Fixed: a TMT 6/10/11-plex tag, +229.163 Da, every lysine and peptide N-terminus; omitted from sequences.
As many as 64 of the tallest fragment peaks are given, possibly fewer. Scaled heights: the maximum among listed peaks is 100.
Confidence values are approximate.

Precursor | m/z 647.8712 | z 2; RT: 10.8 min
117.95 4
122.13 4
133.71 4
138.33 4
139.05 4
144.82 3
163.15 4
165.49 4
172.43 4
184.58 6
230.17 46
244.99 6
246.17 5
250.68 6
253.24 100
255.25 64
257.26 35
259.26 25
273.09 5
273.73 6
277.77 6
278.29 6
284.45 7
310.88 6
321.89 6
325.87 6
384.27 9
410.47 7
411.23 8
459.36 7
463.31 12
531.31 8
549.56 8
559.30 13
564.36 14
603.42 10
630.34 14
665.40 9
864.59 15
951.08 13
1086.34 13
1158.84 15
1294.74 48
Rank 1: SNQATTSK
ID confidence: 0.90
Calculated mass: 1293.7294 Da
Share of listed intensity explained: 28%
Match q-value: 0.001
Protein match: Signal recognition particle subunit SRP72 (KIW84_072006, A0A9D4VM97)
Location: 634-641
Organism: Pisum sativum
Residues the ladder does not order: S1-Q3, S7-K8
Annotation: {"y2": 463.31, "y3": 564.36, "y4": 665.40, "b3": 559.30, "b4": 630.34, "a3": 531.31, "parent": 1294.74, "cleaved tag": 230.17}

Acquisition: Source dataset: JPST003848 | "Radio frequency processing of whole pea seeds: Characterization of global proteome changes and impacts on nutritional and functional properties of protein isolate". Biological source: Lathyrus oleraceus subsp. oleraceus. Sample conditions: material: seed protein isolate. The digesting enzyme was trypsin. The peptides were measured on Q Exactive.